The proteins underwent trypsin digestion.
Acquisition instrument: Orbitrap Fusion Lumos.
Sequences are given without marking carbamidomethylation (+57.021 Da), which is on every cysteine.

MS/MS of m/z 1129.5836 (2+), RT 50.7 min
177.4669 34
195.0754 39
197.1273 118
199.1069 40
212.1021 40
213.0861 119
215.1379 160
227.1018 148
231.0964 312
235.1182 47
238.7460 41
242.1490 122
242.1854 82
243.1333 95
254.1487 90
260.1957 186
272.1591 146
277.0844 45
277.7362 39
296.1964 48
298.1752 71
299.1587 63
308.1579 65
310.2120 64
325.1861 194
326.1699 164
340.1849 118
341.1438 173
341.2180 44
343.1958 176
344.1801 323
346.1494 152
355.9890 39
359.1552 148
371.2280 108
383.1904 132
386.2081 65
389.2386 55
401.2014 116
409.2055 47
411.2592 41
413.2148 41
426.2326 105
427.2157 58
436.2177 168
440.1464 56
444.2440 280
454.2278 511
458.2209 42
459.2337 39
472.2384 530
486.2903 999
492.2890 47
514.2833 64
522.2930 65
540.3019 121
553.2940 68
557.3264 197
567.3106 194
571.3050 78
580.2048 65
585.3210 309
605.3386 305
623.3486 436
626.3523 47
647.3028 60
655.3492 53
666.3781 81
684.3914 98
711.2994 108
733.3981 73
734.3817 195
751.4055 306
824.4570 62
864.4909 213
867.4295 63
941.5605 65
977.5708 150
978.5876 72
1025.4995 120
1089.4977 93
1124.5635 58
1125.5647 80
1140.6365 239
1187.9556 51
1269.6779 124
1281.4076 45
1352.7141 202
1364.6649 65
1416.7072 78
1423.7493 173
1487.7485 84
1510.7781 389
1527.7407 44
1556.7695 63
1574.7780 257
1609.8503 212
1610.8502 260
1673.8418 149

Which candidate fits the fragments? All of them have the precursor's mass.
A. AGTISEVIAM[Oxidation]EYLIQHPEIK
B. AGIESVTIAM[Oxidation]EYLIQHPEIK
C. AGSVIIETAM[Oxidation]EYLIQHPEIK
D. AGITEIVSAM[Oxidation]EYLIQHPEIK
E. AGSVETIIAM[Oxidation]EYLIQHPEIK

Answer: D, AGITEIVSAM[Oxidation]EYLIQHPEIK. b and y ion matches: 12 for A, 13 for B, 11 for C, 18 for D and 11 for E.

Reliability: 99%
What each peak is: int. IT-H2O 197.1273, int. PE-CO 199.1069, int. TE-H2O 213.0861, int. IT 215.1379, int. PE 227.1018, int. TE 231.0964, int. HP 235.1182, b3+ 242.1490, y2-H2O+ 242.1854, int. EI 243.1333, int. GIT-H2O 254.1487, y2+ 260.1957, int. GIT 272.1591, int. M[Oxidation]E 277.0844, b4-H2O+ 325.1861, int. ITE-H2O 326.1699, int. PEI 340.1849, b4+ 343.1958, int. ITE 344.1801, y3-H2O+ 371.2280, y3+ 389.2386, int. GITE 401.2014, int. M[Oxidation]EY 440.1464, a5+ 444.2440, b5-H2O+ 454.2278, b5+ 472.2384, y4+ 486.2903, int. LIQH 492.2890, a6+ 557.3264, b6-H2O+ 567.3106, b6+ 585.3210, y5-H2O+ 605.3386, y5+ 623.3486, b7-H2O+ 666.3781, b7+ 684.3914, y6-H2O+ 733.3981, y6-NH3+ 734.3817, y6+ 751.4055, y7+ 864.4909, y8+ 977.5708, y9+ 1140.6365, y10+ 1269.6779, y11-CH4SO+ 1352.7141, y11+ 1416.7072, y12-CH4SO+ 1423.7493, y12+ 1487.7485, y13-CH4SO+ 1510.7781, y13-H2O+ 1556.7695, y13+ 1574.7780, y14-CH4SO+ 1609.8503, y14-CH4SO+ M+1 1610.8502, y14+ 1673.8418